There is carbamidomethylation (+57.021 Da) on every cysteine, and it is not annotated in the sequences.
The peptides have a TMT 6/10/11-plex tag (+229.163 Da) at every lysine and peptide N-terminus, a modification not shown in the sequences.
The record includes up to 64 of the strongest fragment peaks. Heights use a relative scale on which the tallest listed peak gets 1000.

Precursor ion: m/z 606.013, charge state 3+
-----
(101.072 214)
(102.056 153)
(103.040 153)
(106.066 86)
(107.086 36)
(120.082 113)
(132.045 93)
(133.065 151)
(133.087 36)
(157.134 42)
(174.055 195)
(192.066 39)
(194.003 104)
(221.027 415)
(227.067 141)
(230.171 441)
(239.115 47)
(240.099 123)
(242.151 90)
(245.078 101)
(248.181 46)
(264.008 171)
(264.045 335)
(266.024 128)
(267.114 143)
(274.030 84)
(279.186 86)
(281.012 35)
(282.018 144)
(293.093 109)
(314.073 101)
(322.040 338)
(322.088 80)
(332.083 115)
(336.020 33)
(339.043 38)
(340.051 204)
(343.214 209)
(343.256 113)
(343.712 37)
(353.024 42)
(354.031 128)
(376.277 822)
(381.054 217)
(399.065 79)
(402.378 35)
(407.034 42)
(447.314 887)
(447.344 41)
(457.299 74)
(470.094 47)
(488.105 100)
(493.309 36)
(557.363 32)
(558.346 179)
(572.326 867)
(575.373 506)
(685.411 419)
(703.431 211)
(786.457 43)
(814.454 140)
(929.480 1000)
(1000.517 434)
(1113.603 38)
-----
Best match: LNDLEDALQQAK - 99%
Modified residues: only the fixed ones | Calculated monoisotopic mass: 1815.0144 Da | From protein: Keratin, type II cytoskeletal 1 (KRT1, P04264) | Residues: 444-455 | Taxon: Homo sapiens | Residues the ladder does not order: none
Labelled peaks: 929.480 = b6+; 447.314 = y2+; 572.326 = b3+; 376.277 = y1+; 575.373 = y3+; 230.171 = tag ion; 1000.517 = b7+; 685.411 = b4+; 101.072 = imm. Q; 703.431 = y4+; 558.346 = y3-NH3+; 102.056 = imm. E; 227.067 = ED-H2O internal; 814.454 = b5+; 343.256 = b1+; 245.078 = ED internal; 242.151 = LQ internal; 457.299 = b2+; 786.457 = a5+; 1113.603 = b8+; 557.363 = y3-H2O+

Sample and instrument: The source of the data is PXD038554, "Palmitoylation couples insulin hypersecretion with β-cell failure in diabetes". The sample was prepared from Mus musculus. Islet lysates blocked with MMTS, palmitoylated proteins captured on thiopropyl-sepharose with hydroxylamine cleavage (acyl-RAC), trypsin digested, TMT10plex labelled, nano-LC-MS/MS on Q Exactive HF. The sample: material: pancreatic islets; extract: acyl-RAC palmitoylated protein enrichment. The protease used was trypsin. Tandem mass spectra were obtained on Q Exactive HF.